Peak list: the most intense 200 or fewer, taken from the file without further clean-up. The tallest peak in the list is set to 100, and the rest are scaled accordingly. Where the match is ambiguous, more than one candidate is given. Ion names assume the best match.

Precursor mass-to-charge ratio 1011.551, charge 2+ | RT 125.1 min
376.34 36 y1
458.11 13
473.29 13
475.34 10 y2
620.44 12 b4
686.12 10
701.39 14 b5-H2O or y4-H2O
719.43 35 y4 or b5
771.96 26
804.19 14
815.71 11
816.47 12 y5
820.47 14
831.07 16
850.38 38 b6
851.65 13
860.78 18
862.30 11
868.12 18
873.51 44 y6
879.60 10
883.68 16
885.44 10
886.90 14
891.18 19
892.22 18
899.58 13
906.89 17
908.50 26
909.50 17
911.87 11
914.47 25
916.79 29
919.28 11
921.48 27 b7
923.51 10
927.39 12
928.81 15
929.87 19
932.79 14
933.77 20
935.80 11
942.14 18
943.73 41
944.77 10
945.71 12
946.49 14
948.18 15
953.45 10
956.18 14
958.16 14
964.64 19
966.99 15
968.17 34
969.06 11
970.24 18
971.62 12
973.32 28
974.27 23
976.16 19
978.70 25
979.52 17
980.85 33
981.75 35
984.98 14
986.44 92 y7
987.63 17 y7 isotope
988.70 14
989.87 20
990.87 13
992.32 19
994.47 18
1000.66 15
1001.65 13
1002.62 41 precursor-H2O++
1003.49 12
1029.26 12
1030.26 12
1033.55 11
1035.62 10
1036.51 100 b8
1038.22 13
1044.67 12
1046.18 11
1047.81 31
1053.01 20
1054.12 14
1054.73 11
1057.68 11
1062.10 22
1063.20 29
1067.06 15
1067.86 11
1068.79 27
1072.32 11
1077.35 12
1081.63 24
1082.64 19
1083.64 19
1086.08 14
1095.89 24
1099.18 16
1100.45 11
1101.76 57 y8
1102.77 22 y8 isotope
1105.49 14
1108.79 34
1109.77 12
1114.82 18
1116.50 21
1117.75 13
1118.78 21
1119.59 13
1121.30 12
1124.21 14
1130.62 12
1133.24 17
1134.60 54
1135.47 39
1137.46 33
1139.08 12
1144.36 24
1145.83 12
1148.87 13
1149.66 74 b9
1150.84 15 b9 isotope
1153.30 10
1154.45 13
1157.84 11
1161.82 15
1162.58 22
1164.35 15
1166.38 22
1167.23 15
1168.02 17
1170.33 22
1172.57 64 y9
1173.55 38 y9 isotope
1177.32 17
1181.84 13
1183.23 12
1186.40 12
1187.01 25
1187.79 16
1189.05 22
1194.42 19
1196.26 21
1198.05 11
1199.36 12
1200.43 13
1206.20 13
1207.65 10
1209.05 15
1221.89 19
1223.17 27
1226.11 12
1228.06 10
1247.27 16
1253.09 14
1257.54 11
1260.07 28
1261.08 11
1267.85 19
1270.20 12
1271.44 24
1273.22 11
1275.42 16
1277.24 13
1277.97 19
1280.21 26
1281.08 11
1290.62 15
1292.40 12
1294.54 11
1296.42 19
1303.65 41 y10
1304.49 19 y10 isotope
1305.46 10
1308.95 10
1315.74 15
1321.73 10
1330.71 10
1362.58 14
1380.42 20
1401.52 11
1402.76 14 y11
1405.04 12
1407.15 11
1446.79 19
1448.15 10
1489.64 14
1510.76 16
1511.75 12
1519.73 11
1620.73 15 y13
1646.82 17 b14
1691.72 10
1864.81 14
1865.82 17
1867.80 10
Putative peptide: [TMT6plex]-TAMSVMADLGD[Dehydrated]LMVK[TMT6plex] 0.80
Neutral mass: 2021.087 Da

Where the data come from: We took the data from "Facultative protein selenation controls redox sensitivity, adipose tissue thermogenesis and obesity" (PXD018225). The analysed material came from Mus musculus. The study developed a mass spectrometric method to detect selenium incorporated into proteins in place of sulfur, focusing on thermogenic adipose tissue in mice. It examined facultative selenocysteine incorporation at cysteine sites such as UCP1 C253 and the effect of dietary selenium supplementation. The digest was prepared with trypsin. Acquisition details: instrument LTQ Orbitrap Velos, fragmentation CID. Fragments were measured at unit resolution, so match them within 0.5 m/z.